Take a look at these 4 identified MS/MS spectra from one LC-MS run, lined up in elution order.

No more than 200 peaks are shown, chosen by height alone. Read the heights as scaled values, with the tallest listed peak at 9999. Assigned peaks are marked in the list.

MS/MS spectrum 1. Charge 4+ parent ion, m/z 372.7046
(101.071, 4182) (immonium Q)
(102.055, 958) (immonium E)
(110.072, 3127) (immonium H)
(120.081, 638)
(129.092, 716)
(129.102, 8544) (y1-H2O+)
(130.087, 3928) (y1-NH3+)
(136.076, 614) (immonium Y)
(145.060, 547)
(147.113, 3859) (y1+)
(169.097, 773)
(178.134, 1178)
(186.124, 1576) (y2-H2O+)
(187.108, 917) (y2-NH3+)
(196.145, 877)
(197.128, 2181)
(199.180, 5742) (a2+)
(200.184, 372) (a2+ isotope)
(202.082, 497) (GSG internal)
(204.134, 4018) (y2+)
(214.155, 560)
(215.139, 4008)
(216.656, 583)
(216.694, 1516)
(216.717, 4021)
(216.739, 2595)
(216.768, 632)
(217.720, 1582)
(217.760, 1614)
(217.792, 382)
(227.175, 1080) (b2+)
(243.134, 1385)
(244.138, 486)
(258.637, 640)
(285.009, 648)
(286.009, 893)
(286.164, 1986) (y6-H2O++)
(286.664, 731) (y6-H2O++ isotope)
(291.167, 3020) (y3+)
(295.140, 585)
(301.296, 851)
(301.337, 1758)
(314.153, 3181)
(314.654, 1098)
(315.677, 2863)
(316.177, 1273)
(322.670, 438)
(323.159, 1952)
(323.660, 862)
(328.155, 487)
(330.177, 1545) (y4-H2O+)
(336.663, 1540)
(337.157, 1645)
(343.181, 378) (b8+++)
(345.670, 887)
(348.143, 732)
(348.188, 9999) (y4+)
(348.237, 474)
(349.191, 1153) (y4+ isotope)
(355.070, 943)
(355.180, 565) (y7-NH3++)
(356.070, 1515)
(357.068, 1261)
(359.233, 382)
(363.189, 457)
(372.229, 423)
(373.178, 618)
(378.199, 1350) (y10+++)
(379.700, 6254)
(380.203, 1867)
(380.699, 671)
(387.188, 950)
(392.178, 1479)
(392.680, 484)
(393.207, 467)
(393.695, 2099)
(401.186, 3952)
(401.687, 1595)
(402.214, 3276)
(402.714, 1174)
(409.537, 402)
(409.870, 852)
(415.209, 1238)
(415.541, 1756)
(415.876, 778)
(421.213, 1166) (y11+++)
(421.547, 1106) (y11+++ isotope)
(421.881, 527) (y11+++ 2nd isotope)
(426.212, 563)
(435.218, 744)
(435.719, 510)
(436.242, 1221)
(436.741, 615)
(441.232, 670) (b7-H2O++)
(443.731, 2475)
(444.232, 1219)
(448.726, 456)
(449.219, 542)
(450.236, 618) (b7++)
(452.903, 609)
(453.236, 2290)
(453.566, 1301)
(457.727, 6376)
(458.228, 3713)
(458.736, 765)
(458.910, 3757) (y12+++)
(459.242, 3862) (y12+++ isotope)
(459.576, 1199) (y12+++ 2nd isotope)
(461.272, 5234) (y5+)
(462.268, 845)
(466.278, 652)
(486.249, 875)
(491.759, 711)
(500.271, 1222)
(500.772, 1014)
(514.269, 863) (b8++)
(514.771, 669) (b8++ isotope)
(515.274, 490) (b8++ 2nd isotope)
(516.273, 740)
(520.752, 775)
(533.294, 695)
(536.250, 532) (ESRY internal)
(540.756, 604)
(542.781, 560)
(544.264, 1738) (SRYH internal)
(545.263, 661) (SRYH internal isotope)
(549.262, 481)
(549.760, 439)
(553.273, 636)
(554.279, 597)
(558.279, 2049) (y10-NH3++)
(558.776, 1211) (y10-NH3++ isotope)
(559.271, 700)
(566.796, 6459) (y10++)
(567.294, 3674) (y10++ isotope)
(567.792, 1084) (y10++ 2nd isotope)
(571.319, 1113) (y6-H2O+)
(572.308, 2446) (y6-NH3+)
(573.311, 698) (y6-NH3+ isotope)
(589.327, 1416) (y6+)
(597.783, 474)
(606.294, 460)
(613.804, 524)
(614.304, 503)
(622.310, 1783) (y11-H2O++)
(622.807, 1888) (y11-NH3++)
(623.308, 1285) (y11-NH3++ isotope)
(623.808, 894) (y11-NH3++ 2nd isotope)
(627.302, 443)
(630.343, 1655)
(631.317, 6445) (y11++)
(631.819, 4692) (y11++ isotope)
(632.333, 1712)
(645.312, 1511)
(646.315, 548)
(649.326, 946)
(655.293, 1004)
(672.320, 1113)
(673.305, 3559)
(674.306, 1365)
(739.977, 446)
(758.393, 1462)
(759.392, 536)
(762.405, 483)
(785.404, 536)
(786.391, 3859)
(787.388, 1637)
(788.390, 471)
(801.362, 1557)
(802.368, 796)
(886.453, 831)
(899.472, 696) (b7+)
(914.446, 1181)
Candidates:
- LLESRYHQIGSGK 0.99
Mods: none | Calculated mass: 1486.7892 Da | Precursor error: +0.0 ppm | Explained intensity: 45% | Precursor neutral mass: 1486.789 Da

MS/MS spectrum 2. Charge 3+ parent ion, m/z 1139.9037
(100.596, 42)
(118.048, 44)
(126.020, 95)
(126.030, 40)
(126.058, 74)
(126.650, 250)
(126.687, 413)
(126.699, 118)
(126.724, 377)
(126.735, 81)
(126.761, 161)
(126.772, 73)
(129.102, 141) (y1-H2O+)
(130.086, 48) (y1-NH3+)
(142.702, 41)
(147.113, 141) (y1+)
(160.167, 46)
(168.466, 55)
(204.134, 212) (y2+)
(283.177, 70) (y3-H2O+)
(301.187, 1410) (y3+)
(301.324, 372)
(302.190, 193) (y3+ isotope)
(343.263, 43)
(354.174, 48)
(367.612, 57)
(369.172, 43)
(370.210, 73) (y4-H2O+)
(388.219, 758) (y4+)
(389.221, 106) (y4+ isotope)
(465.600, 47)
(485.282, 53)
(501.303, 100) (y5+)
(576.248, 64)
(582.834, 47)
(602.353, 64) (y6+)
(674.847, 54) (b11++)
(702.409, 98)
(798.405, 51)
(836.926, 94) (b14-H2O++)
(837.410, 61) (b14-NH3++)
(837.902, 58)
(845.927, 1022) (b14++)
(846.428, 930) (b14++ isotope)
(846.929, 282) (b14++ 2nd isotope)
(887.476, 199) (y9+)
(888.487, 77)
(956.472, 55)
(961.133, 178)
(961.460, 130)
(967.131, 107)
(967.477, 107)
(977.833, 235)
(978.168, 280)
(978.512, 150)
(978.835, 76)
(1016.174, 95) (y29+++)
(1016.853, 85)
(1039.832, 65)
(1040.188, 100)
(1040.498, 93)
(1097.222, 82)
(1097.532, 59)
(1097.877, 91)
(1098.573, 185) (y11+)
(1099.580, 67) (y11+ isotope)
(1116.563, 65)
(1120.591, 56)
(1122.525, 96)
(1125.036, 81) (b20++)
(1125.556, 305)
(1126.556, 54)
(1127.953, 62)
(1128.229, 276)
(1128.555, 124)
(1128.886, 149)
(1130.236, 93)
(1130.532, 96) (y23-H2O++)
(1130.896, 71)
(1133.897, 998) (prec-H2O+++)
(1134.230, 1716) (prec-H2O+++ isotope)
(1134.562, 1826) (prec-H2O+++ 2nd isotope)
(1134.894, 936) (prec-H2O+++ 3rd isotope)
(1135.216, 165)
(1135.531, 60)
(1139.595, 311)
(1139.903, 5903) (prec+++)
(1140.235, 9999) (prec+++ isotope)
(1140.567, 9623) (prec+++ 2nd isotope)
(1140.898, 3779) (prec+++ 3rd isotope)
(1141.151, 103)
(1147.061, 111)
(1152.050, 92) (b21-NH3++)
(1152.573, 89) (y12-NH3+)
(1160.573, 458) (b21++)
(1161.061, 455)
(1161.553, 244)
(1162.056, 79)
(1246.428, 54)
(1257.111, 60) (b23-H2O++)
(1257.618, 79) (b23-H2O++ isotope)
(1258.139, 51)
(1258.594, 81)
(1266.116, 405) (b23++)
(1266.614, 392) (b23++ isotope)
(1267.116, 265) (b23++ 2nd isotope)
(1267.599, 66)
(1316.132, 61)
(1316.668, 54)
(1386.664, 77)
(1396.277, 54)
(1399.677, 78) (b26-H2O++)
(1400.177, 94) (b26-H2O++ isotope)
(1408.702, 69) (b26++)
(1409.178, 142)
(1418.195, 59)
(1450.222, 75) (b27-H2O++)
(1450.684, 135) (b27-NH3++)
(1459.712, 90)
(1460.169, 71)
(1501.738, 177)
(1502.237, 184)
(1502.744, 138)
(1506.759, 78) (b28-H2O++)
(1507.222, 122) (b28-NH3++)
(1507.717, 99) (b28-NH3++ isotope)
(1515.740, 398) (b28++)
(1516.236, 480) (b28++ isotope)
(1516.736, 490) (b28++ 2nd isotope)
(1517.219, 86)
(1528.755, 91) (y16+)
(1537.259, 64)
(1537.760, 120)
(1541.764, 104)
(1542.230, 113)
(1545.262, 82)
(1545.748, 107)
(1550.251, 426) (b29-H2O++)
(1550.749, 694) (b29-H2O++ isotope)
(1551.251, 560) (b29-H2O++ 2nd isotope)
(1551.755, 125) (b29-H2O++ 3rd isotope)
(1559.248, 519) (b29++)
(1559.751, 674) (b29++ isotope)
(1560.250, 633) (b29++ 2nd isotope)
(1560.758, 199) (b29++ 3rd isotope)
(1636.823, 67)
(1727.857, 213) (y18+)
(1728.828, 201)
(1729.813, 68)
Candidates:
- ELEDLVRREHANIDAQSGSQAPNPSTTISPGK 0.90
Mods: none | Calculated mass: 3416.6920 Da | Precursor error: -0.8 ppm | Explained intensity: 83% | Precursor neutral mass: 3416.689 Da

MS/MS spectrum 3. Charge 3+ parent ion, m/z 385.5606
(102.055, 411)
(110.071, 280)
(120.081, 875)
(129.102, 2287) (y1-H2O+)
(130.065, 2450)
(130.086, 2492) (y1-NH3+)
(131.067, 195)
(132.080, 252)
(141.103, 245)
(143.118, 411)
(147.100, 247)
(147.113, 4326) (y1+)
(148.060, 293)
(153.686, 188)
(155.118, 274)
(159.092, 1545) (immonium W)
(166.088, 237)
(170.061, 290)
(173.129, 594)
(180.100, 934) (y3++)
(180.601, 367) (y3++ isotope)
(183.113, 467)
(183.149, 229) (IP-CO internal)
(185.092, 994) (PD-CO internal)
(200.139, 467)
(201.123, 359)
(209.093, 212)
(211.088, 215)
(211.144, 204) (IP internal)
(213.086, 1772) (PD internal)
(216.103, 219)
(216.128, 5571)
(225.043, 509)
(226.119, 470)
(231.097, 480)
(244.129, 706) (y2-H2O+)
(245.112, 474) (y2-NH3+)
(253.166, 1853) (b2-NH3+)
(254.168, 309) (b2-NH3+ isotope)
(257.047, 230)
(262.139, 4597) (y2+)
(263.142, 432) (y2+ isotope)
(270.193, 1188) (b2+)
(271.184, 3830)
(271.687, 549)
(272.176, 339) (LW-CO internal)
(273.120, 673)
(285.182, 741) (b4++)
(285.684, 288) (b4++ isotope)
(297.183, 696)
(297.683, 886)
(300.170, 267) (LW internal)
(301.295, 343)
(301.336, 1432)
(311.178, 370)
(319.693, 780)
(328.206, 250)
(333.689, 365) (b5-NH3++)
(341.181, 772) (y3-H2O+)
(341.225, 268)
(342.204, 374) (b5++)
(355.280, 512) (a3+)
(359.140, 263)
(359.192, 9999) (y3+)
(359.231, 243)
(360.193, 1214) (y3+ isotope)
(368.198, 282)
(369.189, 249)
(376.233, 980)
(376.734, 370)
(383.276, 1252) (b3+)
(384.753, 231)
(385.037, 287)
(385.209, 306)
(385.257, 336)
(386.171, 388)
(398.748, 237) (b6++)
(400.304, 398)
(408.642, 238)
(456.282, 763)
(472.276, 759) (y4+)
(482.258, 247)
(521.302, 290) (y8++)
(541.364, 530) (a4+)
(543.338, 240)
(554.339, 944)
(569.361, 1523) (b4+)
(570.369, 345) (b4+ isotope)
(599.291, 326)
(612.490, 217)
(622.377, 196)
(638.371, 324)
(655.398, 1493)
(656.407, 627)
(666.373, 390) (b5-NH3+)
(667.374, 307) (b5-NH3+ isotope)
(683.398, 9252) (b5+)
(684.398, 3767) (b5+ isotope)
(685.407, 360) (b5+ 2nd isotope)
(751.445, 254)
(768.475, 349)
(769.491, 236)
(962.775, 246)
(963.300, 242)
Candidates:
- LRLWNIPDK 0.99
Mods: none | Calculated mass: 1153.6608 Da | Precursor error: -0.7 ppm | Explained intensity: 61% | Precursor neutral mass: 1153.660 Da

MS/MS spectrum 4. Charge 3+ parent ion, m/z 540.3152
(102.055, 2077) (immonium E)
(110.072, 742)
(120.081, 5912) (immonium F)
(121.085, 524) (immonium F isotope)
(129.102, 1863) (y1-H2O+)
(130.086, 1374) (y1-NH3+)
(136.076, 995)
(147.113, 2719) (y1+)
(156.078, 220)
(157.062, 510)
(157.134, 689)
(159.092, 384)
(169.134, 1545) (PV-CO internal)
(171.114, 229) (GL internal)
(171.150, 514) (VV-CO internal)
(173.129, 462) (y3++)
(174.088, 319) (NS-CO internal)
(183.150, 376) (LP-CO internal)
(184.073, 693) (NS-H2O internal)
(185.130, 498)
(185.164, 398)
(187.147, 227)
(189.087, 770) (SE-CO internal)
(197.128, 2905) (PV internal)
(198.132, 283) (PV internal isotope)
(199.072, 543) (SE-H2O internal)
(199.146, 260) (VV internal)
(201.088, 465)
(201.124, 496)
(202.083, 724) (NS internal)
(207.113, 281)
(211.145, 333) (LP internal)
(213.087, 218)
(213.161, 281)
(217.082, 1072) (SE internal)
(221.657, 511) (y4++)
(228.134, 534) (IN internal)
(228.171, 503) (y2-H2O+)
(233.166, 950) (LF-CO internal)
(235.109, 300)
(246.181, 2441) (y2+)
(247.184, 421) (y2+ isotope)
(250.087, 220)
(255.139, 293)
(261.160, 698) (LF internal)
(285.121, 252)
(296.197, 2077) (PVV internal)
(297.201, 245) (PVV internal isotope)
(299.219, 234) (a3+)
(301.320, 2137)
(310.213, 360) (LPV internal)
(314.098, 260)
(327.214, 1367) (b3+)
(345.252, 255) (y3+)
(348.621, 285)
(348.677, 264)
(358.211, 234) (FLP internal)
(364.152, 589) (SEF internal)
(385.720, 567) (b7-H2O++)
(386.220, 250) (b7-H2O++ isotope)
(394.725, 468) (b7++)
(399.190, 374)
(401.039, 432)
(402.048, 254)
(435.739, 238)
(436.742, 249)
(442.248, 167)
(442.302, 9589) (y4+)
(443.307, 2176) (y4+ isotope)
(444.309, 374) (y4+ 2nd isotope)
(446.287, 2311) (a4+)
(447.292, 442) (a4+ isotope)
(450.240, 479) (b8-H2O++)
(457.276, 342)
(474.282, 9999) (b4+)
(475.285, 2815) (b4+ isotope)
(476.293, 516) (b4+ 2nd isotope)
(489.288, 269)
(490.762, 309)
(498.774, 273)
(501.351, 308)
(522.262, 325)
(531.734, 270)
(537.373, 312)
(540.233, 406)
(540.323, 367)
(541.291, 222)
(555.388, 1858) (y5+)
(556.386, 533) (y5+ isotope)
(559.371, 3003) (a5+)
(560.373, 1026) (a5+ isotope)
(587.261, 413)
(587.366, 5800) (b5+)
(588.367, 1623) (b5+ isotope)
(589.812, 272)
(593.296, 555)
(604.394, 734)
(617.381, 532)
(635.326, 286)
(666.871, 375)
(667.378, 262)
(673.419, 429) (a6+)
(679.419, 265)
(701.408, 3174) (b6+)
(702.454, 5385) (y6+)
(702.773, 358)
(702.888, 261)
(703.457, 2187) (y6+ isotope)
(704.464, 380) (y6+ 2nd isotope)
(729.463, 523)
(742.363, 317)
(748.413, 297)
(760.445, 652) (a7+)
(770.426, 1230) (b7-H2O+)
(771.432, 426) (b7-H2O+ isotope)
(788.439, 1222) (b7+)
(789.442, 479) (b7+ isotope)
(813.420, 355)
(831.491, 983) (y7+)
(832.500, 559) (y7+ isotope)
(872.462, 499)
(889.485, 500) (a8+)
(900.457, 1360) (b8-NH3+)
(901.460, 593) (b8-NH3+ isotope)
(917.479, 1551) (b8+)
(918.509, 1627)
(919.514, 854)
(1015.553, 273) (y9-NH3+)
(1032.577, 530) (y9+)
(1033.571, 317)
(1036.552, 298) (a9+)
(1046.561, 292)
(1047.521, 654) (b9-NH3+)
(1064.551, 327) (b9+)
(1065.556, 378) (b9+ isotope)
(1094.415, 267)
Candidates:
- RGLFINSEFLPVVK 0.99
Mods: none | Calculated mass: 1617.9243 Da | Precursor error: -0.3 ppm | Explained intensity: 81% | Precursor neutral mass: 1617.924 Da

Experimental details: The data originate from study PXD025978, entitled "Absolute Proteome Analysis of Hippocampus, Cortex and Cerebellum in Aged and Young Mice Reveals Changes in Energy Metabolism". Derived from Mus musculus. Conditions of this sample: strain: C57BL/10J; extract: SDS lysate, MED FASP LysC and trypsin digest. Peptides were generated by digestion with trypsin. Measured on Q Exactive HF (HCD).